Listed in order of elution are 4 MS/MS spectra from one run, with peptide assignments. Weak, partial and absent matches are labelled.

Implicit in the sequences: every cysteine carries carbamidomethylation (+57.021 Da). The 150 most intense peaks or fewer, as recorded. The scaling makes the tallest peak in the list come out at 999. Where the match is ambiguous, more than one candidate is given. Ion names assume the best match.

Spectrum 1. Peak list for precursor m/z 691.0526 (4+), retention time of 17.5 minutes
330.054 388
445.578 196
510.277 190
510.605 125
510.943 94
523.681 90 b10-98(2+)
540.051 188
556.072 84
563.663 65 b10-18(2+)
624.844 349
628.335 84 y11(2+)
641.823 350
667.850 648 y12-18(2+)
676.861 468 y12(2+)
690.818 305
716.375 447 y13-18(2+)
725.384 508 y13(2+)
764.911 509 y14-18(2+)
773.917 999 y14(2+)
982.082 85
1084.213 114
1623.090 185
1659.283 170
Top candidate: S(+79.97)HSGTS(+79.97)PDNTAPPPPPPRPQPSHSR
Assignment confidence: 30%
Could also be: S(+79.97)HS(+79.97)GTSPDNTAPPPPPPRPQPSHSR 5%; S(+79.97)HSGT(+79.97)SPDNTAPPPPPPRPQPSHSR 5%

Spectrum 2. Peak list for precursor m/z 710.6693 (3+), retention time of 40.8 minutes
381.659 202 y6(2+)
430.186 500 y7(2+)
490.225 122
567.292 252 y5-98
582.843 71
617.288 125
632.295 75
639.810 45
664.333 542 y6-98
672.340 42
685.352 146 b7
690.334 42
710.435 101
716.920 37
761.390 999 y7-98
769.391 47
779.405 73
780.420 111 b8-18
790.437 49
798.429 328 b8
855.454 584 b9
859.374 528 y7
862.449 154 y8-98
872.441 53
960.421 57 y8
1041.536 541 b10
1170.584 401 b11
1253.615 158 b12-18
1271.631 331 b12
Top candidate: KGSPVSEIGWETPPPES(+79.97)PR
Assignment confidence: 90%
Could also be: none
PTMs: phosphorylation on S17
Molecular formula: C91H141N24O33P
Theoretical neutral mass: 2128.9831 Da
Protein: Beta-1-syntrophin (SNTB1, Q13884)
Location: 203-221

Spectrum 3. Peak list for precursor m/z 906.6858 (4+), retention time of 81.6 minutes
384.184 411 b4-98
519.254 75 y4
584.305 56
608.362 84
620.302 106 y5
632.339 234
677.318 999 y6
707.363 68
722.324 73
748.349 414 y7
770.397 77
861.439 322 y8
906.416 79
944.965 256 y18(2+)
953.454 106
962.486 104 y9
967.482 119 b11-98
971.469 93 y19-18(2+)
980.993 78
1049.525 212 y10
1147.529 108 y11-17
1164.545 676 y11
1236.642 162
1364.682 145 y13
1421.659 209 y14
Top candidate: S(+79.97)QSVPASTGLGWGSGLVAPLQEGSIDSTLAGTQDTR
Assignment confidence: 35%
Could also be: SQS(+79.97)VPASTGLGWGSGLVAPLQEGSIDSTLAGTQDTR 20%; SQSVPAS(+79.97)TGLGWGSGLVAPLQEGSIDSTLAGTQDTR 15%; SQSVPAST(+79.97)GLGWGSGLVAPLQEGSIDSTLAGTQDTR 10%

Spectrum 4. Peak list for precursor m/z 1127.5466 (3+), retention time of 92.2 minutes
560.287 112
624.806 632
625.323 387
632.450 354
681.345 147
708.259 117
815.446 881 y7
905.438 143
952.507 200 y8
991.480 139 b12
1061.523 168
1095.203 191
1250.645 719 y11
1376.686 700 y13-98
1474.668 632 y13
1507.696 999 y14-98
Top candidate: GPQGPGGGGINVQEILTSIMGS(+79.97)PNSHPSEELLK
Assignment confidence: 60%
Could also be: none

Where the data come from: Origin (species): Homo sapiens. Experimental condition: strain: MV4-11; material: acute myeloid leukaemia cell line cells; health: acute myeloid leukaemia; treatment: cytarabine; dose: 2 µM; time: 2 h; extract: phosphopeptide enrichment (TiO2). Peptides were generated by digestion with trypsin. Analysis was carried out on Q Exactive.